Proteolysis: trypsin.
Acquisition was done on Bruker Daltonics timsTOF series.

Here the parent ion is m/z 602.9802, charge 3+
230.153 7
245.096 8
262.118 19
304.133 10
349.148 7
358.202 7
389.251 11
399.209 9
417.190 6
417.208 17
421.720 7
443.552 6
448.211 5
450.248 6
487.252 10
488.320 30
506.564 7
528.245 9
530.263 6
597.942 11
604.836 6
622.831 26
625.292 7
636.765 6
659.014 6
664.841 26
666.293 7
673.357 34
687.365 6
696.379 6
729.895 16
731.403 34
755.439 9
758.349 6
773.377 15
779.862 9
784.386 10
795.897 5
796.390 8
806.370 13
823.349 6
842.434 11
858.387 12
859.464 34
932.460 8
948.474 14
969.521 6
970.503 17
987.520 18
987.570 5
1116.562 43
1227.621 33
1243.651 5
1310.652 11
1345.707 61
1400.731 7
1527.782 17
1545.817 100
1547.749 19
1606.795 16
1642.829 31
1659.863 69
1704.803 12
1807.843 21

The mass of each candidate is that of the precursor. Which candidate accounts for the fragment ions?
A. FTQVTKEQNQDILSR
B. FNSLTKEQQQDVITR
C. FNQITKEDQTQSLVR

Selected: B, FNSLTKEQQQDVITR. Tally of matched b and y ions: 5 for A, 15 for B and 3 for C.

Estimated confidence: secure
Marked peaks: 389.251 -> y3; 488.320 -> y4; 731.403 -> y6; 859.464 -> y7; 987.520 -> y8; 1116.562 -> y9; 622.831 -> y10^2; 1345.707 -> y11; 673.357 -> y11^2; 729.895 -> y12^2; 1545.817 -> y13; 1659.863 -> y14; 262.118 -> b2; 349.148 -> b3; 948.474 -> b8; 842.434 -> y7-17; 421.720 -> y7-17^2; 969.521 -> y8-18; 970.503 -> y8-17; 1227.621 -> y10-17; 664.841 -> y11-17^2; 1642.829 -> y14-17; 245.096 -> b2-17; 530.263 -> b9-17^2; 487.252 -> internal TKEQ